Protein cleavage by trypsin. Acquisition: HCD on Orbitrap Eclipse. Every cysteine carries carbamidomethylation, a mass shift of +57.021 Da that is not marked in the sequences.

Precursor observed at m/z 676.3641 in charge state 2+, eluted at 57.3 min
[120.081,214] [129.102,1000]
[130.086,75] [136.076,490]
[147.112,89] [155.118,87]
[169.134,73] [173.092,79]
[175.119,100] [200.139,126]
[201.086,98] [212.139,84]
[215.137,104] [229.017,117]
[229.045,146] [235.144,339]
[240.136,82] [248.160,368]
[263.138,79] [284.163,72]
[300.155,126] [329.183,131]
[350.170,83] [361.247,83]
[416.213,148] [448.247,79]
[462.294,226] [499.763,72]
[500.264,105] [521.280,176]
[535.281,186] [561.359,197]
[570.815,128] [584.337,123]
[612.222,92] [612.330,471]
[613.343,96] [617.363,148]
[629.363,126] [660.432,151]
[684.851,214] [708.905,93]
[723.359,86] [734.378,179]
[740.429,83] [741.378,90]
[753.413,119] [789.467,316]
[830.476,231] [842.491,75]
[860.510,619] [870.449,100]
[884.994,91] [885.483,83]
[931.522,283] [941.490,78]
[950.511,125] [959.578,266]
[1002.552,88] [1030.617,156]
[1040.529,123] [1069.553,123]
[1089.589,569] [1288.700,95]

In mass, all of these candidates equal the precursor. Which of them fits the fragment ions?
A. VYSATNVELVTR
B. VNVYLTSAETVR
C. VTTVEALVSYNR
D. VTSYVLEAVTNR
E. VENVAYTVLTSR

Answer: A, VYSATNVELVTR. The number of matched b and y ions is 8 for A, 1 for B, 1 for C, 1 for D and 1 for E.

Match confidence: very strong, 99%
What each peak is: {"175.119": "y1+", "617.363": "y5+", "830.476": "y7+", "931.522": "y8+", "1002.552": "y9+", "1089.589": "y10+", "263.138": "b2+", "350.170": "b3+", "235.144": "a2+", "136.076": "immonium Y"}
Probably mixed in: KAESPVKEEAVAEVVTITK [z=3] - y1+ 147.112, b2+ 200.139, y2+ 248.160, b3+ 329.183, y3+ 361.247, b4+ 416.213, y4+ 462.294, y5+ 561.359, y6+ 660.432, b7+ 740.429, y7+ 789.467, y8+ 860.510, y9+ 959.578, y10+ 1030.617, b10+ 1069.553, y12+ 1288.700